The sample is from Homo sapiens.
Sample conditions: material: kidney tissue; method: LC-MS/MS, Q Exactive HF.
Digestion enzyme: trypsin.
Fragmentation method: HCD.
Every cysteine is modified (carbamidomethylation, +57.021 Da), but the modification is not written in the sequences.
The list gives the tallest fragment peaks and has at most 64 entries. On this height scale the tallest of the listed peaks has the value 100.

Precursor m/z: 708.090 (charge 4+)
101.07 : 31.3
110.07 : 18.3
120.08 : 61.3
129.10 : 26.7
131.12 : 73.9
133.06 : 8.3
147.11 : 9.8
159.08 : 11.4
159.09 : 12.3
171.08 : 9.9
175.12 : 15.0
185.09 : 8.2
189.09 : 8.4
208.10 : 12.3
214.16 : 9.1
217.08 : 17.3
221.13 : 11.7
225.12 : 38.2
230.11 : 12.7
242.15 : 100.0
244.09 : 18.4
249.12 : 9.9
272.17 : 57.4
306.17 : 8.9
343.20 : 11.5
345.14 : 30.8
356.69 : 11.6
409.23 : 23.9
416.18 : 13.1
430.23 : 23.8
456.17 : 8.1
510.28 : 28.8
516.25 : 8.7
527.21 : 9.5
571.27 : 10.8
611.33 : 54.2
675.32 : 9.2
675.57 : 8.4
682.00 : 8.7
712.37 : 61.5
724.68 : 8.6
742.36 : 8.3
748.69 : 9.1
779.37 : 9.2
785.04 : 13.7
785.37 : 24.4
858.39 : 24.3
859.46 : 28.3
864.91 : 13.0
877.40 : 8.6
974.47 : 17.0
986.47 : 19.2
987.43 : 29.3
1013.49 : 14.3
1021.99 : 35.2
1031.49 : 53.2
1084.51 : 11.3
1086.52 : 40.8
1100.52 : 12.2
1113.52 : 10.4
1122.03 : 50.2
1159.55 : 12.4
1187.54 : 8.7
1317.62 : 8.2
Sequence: LQTDQAEASRPQWGTQGDFTTTHPR as its M+1 isotope - probable, 90%
PTMs: none | Molecular formula: C120H182N38O42 | Theoretical neutral mass: 2827.3274 Da | Backbone bonds with an ion: 18 of 24 | Protein: Calcium-dependent secretion activator 2 (CADPS2, Q86UW7) | Residues: 397-421 | Taxon: Homo sapiens | Observed mass: 2828.331 Da (M+1 peak)
Ion assignments: y1 = 175.12, y2 = 272.17, y3 = 409.23, y4 = 510.28, y5 = 611.33, y5++ = 306.17, y6 = 712.37, y6++ = 356.69, y7++ = 430.23, y8 = 974.47, y9 = 1031.49, y9++ = 516.25, y10 = 1159.55, y12 = 1317.62, y15++ = 864.91, y17++ = 986.47, y18++ = 1021.99, y19++ = 1086.52, y19+++ = 724.68, y20++ = 1122.03, b2 = 242.15, b3 = 343.20, y9-H2O = 1013.49, y10-H2O++ = 571.27, y20-NH3++ = 1113.52, b2-NH3 = 225.12, a2 = 214.16, int. TD-CO = 189.09, int. TD = 217.08, int. FT-CO = 221.13, int. DQ = 244.09, int. FT = 249.12, int. QTD = 345.14, int. TDQA = 416.18, imm. Q = 101.07, imm. H = 110.07, imm. F = 120.08, imm. W = 159.09
Likely also present: SAASIEGYYYHR/2 at m/z 708.83, with b2 = 159.08, b3 = 230.11, y6 = 858.39, y7 = 987.43, y8 = 1100.52